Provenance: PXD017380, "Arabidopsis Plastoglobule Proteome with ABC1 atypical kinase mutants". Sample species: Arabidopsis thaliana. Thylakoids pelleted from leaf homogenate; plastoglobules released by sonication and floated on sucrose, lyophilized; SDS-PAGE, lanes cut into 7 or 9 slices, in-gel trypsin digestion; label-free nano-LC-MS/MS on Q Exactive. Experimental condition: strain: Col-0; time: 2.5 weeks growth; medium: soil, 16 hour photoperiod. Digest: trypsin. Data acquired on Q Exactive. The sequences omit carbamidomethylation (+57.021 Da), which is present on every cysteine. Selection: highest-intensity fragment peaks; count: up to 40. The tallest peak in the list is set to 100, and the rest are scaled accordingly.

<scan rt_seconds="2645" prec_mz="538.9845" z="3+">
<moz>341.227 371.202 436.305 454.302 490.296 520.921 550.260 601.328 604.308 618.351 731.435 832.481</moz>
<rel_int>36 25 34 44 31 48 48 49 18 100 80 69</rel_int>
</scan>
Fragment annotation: y4 at 490.296, y5 +Q at 618.351, y6 +I at 731.435, y7 +T at 832.481, b3 +QVI at 341.227, b4 +L at 454.302, y5-NH3 at 601.328
Best match: QVILLSETIQELTK
Confidence: 0.90
Mods: none; Theoretical neutral mass: 1613.9240 Da; Precursor mass error: +4.8 ppm; Share of listed intensity explained: 70%; Backbone bonds with an ion: 6 of 13; Order not fixed by the main ion series: Q1-I3, L5-E7, E11-K14